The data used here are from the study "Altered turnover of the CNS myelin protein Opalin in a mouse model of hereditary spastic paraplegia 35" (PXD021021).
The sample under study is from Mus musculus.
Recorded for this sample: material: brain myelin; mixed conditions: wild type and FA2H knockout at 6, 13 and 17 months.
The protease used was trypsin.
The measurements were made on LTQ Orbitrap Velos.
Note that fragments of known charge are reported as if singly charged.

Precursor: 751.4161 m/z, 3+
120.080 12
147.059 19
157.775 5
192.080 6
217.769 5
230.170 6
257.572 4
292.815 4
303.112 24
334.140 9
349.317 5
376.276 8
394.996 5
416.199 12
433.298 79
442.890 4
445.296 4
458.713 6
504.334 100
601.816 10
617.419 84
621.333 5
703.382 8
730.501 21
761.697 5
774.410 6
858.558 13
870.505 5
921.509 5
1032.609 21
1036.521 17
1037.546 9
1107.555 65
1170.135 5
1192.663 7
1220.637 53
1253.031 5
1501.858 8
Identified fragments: y1 at 376.276; y2 at 433.298; y3 at 504.334; y4 at 617.419; y5 at 730.501; y6 at 858.558; y7 at 1032.609; b2 at 445.296; b4 at 703.382; b7 at 1036.521; b8 at 1107.555; b9 at 1220.637; b9-H2O++ at 601.816; internal C[+71.0371]Q at 303.112; internal AFD at 334.140; internal IC[+71.0371]Q at 416.199; immonium F at 120.080; whole tag at 230.170
Top candidate: SK[+229.1629]EEAFDAIC[+71.0371]QLIAGK[+229.1629] (prob. 99%)
Monoisotopic mass: 2251.2288 Da; Mass error: -1.0 ppm; Intensity explained: 82%; Cleavages seen: 11 of 15; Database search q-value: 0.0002; Observed mass: 2251.226 Da; Order not shown by the fragments: S1-K2, A5-D7